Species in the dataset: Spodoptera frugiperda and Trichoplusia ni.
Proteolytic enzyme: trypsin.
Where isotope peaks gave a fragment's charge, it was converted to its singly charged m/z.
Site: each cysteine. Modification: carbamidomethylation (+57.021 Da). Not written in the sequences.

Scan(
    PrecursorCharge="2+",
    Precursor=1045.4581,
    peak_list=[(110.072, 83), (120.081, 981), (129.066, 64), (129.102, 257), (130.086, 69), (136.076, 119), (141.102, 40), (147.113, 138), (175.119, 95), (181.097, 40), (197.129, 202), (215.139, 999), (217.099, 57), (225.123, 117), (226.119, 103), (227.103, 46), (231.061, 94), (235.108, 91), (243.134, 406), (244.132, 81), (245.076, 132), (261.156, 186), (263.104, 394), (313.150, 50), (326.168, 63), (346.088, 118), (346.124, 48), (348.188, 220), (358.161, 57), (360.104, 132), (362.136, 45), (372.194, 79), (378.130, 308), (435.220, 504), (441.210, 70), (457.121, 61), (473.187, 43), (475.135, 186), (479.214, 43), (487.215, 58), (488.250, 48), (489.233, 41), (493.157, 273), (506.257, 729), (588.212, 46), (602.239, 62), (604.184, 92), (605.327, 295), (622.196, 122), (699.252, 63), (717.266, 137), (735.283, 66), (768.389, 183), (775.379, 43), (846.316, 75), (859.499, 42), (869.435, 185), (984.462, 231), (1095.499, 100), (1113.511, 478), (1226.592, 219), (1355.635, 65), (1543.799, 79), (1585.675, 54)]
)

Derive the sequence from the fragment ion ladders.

The neutral mass of the precursor (m/z 1045.4581, 2+) is 2088.902 Da.

y fragments, read from the C-terminus, starting with one water and one proton (19.018):
y1 147.113: +128.095 = K
y2 261.156: +114.043 = N
y3 348.188: +87.032 = S
y4 435.220: +87.032 = S
y5 506.257: +71.037 = A
y6 605.327: +99.070 = V
y7 768.389: +163.062 = Y
y8 869.435: +101.046 = T
y9 984.462: +115.027 = D
y10 1113.511: +129.049 = E
y11 1226.592: +113.081 = L/I
y12 1355.635: +129.043 = E
y14 1585.675: +230.040 = maybe D + D
MH+ - last y ion: 504.23 = unidentified residues

The b series is read from the N-terminus and starts from a proton (1.007):
b2 243.134: +242.127 = tentatively E + L/I, or K + N, order unknown
b(n) 735.283: +492.149 = unidentified residues

Given the precursor mass, the b ion at 243.134 and the y ion at 1585.675 break bonds that are 262.11 apart: tentatively D + F, order unknown

These steps get as far as {242.127}{262.11}{230.040}ELEDTYVASSNK, leaving the gaps open. Read L as L or I.

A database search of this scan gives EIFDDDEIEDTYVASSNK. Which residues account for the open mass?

The gap of 242.127 is EI, calculated 242.127.
The gap of 262.11 is FD, calculated 262.095.
The gap of 230.040 is DD, calculated 230.054.
Calculated mass 2088.901 Da; observed 2088.902 Da.

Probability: 0.99
Assigned peaks: y1 at 147.113 | y2 at 261.156 | y3 at 348.188 | y4 at 435.220 | y5 at 506.257 | y6 at 605.327 | y7 at 768.389 | y8 at 869.435 | y9 at 984.462 | y10 at 1113.511 | y11 at 1226.592 | y12 at 1355.635 | y14 at 1585.675 | b2 at 243.134 | b6 at 735.283 | y1-H2O at 129.102 | y1-NH3 at 130.086 | y2-NH3 at 244.132 | y5-H2O at 488.250 | y5-NH3 at 489.233 | y10-H2O at 1095.499 | b2-H2O at 225.123 | b3-H2O at 372.194 | b4-H2O at 487.215 | b6-H2O at 717.266 | b7-H2O at 846.316 | a2 at 215.139 | internal DD at 231.061 | internal FD-CO at 235.108 | internal DE at 245.076 | internal FD at 263.104 | internal DDD at 346.088 | internal EDT at 346.124 | internal DEI at 358.161 | internal DDE at 360.104 | internal FDD at 378.130 | internal DDEI at 473.187 | internal DTYV at 479.214 | internal FDDD at 493.157 | immonium F at 120.081 | immonium Y at 136.076